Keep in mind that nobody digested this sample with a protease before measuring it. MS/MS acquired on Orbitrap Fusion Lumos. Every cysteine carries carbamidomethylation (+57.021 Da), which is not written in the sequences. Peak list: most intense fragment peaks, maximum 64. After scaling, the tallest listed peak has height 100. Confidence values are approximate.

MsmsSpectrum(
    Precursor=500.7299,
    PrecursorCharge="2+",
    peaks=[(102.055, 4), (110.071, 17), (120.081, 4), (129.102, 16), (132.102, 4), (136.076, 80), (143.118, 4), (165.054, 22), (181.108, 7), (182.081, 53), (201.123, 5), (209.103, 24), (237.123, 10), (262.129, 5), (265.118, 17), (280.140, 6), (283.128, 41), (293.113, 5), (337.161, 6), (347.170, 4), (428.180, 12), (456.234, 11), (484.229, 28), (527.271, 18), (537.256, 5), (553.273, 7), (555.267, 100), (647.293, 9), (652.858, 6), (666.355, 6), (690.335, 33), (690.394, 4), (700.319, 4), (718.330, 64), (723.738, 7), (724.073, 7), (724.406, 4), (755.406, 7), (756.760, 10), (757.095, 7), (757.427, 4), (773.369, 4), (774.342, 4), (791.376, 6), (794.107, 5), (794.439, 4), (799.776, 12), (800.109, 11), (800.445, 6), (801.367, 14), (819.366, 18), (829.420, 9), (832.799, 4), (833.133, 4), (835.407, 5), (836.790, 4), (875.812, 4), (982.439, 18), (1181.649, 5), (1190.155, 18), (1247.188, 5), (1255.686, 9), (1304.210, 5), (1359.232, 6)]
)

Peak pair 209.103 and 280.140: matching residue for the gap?
Here the gap is 71.037, a match for alanine (A) with its residue mass of 71.037.

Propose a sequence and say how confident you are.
{"HAAGFAYTY": "99%"}

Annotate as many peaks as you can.
555.267 b6
136.076 Y immonium
718.330 b7
182.081 y1
283.128 y2
690.335 a7
484.229 b5
209.103 b2
527.271 a6
110.071 H immonium
265.118 y2-H2O
801.367 b8-H2O
428.180 y3-H2O
456.234 a5
181.108 a2
337.161 b4
280.140 b3
537.256 b6-H2O
262.129 b3-H2O
347.170 int AAGF
120.081 F immonium
774.342 y7-H2O
700.319 b7-H2O

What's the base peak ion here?
The ion at m/z 555.267 is b6, corresponding to the first 6 residues (HAAGFA), charge 1+.

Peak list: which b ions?
b2, b3, b4, b5, b6 and b7.